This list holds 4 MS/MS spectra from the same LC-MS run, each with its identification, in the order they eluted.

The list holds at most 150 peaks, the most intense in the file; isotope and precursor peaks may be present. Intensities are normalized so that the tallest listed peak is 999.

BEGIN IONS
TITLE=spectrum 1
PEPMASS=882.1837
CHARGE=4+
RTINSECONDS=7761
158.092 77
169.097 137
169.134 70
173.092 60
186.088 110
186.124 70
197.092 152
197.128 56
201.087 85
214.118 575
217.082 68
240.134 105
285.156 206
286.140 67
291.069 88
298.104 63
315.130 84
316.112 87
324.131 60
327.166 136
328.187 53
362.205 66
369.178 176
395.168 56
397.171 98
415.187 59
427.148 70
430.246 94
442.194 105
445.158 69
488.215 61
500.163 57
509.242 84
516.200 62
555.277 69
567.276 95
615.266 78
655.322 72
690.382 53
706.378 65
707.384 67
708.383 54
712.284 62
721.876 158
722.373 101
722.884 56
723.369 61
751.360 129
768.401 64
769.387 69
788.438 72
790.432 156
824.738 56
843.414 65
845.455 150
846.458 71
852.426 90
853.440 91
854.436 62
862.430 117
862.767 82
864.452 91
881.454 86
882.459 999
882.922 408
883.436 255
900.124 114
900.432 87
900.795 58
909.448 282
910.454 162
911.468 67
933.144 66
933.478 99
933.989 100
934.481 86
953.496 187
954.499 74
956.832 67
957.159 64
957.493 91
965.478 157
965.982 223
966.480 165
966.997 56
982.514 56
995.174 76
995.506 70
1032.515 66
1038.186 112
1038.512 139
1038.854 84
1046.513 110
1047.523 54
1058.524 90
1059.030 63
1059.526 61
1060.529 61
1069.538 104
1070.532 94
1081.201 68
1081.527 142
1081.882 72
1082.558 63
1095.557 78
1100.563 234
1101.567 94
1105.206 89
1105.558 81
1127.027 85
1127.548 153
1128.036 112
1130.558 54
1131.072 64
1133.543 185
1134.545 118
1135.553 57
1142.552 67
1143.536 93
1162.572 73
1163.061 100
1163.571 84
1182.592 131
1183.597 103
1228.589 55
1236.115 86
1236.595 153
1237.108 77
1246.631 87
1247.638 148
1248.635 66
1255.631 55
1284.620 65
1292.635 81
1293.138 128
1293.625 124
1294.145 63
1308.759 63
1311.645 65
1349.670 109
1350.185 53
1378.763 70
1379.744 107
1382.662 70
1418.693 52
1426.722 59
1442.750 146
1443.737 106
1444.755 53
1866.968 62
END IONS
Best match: VNAEEDAVILFAHADPFNEPVISHGPFVM[+15.9949]NTK isolated at M+1
Assignment confidence: 98%
Other possibilities: none
Labelled peaks: 173.092 y3-NH3^2+, 186.124 a2, 197.092 b2-NH3, 214.118 b2, 285.156 b3, 286.140 internal DAV, 298.104 internal EDA-H2O, 315.130 internal NAE, 316.112 internal EDA, 324.131 internal HAD, 362.205 y3, 395.168 internal AHAD, 397.171 b4-NH3, 445.158 internal AEED, 488.215 internal PFNE, 509.242 y4, 567.276 y10^2+, 712.284 b7-NH3, 721.876 y13^2+, 722.373 y13^2+ isotope, 843.414 y15^2+, 845.455 y8-CH4SO, 846.458 y8-CH4SO isotope, 852.426 y7, 909.448 y8, 910.454 y8 isotope, 933.478 y17-CH4SO^2+, 965.478 y17^2+, 965.982 y17^2+ isotope, 966.480 y17^2+ 2nd isotope, 982.514 y9-CH4SO, 1046.513 y9, 1047.523 y9 isotope, 1058.524 y19^2+, 1059.030 y19^2+ isotope, 1059.526 y19^2+ 2nd isotope, 1069.538 y10-CH4SO, 1070.532 y10-CH4SO isotope, 1127.027 y20^2+, 1130.558 y21-CH4SO^2+, 1133.543 y10, 1134.545 y10 isotope, 1135.553 y10 2nd isotope, 1142.552 y31^3+, 1162.572 y21^2+, 1236.115 y22^2+, 1246.631 y11, 1247.638 y11 isotope, 1248.635 y11 2nd isotope, 1255.631 b12-NH3, 1292.635 y23^2+, 1293.138 y23^2+ isotope, 1442.750 y13

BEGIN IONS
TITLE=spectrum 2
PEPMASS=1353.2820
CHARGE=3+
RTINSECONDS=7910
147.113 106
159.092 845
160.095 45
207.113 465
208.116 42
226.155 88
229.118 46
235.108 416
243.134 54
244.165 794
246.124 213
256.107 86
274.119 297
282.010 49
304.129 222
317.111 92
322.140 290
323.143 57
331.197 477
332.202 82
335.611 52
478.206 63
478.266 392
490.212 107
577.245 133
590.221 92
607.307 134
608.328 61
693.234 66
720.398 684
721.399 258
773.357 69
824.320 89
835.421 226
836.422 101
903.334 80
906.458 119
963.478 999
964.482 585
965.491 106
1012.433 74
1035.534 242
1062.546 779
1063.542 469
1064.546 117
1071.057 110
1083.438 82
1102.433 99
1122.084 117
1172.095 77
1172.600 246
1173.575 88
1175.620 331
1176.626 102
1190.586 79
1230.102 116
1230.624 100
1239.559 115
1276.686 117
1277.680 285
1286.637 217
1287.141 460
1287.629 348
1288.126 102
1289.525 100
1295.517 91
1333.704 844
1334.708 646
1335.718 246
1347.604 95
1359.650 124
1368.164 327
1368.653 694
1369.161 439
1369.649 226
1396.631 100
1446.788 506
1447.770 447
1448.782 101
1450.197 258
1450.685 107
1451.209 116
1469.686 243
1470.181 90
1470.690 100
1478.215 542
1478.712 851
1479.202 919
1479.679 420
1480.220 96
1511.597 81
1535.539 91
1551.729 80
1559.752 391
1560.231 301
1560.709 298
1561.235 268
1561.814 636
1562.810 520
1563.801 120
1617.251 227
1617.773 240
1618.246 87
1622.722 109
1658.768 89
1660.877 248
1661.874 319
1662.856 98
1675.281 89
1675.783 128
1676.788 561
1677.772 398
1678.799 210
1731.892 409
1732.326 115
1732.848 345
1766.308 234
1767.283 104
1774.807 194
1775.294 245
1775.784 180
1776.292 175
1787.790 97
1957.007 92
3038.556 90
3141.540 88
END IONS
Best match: SFSWSNDNYGYYNDTTANSHAVDIGTIVGADLEFSPK isolated at M+2
Assignment confidence: 95%
Other possibilities: none
Labelled peaks: 147.113 y1, 159.092 immonium W, 160.095 immonium W isotope, 207.113 a2, 208.116 a2 isotope, 226.155 y2-H2O, 229.118 internal DI, 235.108 b2, 243.134 internal LE, 244.165 y2, 246.124 internal SW-CO, 256.107 internal SW-H2O, 274.119 internal SW, 304.129 b3-H2O, 317.111 internal SND, 322.140 b3, 323.143 b3 isotope, 331.197 y3, 332.202 y3 isotope, 478.266 y4, 490.212 b4-H2O, 577.245 b5-H2O, 607.307 y5, 720.398 y6, 721.399 y6 isotope, 824.320 b7, 835.421 y7, 836.422 y7 isotope, 906.458 y8, 963.478 y9, 964.482 y9 isotope, 965.491 y9 2nd isotope, 1035.534 y20^2+, 1062.546 y10, 1063.542 y10 isotope, 1064.546 y10 2nd isotope, 1071.057 y21^2+, 1172.095 y23^2+, 1172.600 y23^2+ isotope, 1175.620 y11, 1176.626 y11 isotope, 1276.686 y12, 1277.680 y12 isotope, 1286.637 y25^2+, 1287.141 y25^2+ isotope, 1333.704 y13, 1334.708 y13 isotope, 1335.718 y13 2nd isotope, 1359.650 y26-NH3^2+, 1368.164 y26^2+, 1446.788 y14, 1469.686 y28-NH3^2+, 1470.181 y28-NH3^2+ isotope, 1470.690 y28-NH3^2+ 2nd isotope, 1478.215 y28^2+, 1478.712 y28^2+ isotope, 1479.202 y28^2+ 2nd isotope, 1559.752 y29^2+, 1561.814 y15, 1562.810 y15 isotope, 1563.801 y15 2nd isotope, 1660.877 y16, 1661.874 y16 isotope, 1766.308 y33-NH3^2+, 1774.807 y33^2+, 1775.294 y33^2+ isotope, 1775.784 y33^2+ 2nd isotope, 1776.292 y33^2+ 3rd isotope

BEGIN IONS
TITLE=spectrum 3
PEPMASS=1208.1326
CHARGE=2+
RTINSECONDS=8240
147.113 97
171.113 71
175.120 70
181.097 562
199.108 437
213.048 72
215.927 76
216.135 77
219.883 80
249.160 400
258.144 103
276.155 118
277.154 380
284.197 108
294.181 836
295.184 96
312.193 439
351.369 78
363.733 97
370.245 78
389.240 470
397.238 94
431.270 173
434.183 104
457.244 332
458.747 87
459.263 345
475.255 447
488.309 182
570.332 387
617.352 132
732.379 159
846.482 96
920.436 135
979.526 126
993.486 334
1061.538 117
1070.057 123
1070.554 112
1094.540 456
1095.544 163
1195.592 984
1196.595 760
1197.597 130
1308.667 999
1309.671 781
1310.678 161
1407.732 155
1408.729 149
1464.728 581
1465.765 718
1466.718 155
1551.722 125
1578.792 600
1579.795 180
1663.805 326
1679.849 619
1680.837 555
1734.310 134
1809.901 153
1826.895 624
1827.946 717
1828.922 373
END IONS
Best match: YLPTIFTNGVITTNFDEVLEK isolated at M+1
Assignment confidence: 99%
Other possibilities: none
Labelled peaks: 147.113 y1, 171.113 internal PT-CO, 181.097 internal PT-H2O, 199.108 internal PT, 249.160 a2, 258.144 y2-H2O, 276.155 y2, 277.154 b2, 294.181 internal LPT-H2O, 295.184 internal LPT-H2O isotope, 312.193 internal LPT, 389.240 y3, 457.244 b4-H2O, 459.263 internal PTIF, 475.255 b4, 488.309 y4, 570.332 b5-H2O, 617.352 y5, 732.379 y6, 993.486 y8, 1094.540 y9, 1095.544 y9 isotope, 1195.592 y10, 1196.595 y10 isotope, 1197.597 y10 2nd isotope, 1308.667 y11, 1309.671 y11 isotope, 1310.678 y11 2nd isotope, 1407.732 y12, 1408.729 y12 isotope, 1578.792 y14, 1579.795 y14 isotope, 1679.849 y15, 1809.901 y16-NH3, 1826.895 y16

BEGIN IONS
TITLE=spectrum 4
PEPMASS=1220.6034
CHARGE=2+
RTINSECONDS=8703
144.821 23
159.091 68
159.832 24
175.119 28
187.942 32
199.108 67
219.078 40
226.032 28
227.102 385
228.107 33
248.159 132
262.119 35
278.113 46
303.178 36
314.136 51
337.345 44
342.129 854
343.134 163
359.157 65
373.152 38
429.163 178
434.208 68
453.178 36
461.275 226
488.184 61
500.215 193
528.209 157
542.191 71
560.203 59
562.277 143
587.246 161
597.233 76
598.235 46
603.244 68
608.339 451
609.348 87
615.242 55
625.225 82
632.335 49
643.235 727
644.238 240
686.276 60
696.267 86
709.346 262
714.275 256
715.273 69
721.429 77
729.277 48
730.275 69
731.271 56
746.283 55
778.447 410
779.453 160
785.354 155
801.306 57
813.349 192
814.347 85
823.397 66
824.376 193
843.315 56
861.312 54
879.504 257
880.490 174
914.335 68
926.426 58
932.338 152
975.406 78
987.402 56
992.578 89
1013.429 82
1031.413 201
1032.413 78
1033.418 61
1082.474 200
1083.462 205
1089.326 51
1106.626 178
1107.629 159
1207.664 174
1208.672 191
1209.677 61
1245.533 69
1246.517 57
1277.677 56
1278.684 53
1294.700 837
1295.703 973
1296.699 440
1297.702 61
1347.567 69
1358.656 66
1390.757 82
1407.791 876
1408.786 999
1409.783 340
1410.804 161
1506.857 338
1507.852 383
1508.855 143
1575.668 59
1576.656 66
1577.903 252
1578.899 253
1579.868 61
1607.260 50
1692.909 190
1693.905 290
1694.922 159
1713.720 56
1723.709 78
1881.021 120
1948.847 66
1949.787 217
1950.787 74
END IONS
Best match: MSPEDWDAVISTNLTGLFNVTK isolated at M+2
Assignment confidence: 99%
Other possibilities: none
Labelled peaks: 159.091 immonium W, 219.078 b2, 248.159 y2, 314.136 internal SPE, 342.129 internal PED, 343.134 internal PED isotope, 373.152 internal WDA, 429.163 internal SPED, 461.275 y4, 528.209 internal PEDW, 542.191 b5-H2O, 560.203 b5, 608.339 y5, 609.348 y5 isotope, 643.235 internal PEDWD, 644.238 internal PEDWD isotope, 714.275 internal PEDWDA, 715.273 internal PEDWDA isotope, 721.429 y6, 746.283 b6, 778.447 y7, 779.453 y7 isotope, 843.315 b7-H2O, 861.312 b7, 879.504 y8, 914.335 b8-H2O, 932.338 b8, 992.578 y9, 1031.413 b9, 1032.413 b9 isotope, 1033.418 b9 2nd isotope, 1106.626 y10, 1107.629 y10 isotope, 1207.664 y11, 1208.672 y11 isotope, 1209.677 y11 2nd isotope, 1277.677 y12-NH3, 1278.684 y12-NH3 isotope, 1294.700 y12, 1295.703 y12 isotope, 1296.699 y12 2nd isotope, 1297.702 y12 3rd isotope, 1390.757 y13-NH3, 1407.791 y13, 1408.786 y13 isotope, 1409.783 y13 2nd isotope, 1506.857 y14, 1507.852 y14 isotope, 1508.855 y14 2nd isotope, 1577.903 y15, 1578.899 y15 isotope, 1692.909 y16, 1693.905 y16 isotope, 1694.922 y16 2nd isotope

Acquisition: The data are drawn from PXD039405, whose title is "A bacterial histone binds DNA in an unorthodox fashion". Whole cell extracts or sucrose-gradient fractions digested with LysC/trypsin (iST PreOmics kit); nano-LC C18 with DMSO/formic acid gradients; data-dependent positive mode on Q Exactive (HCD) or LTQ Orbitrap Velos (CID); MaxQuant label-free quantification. Sample conditions: organism: Bdellovibrio bacteriovorus; material: cells; extract: whole cell extract; method: Q Exactive, HCD, 120 min gradient. The proteins were cleaved with trypsin. Ions fragmented via HCD.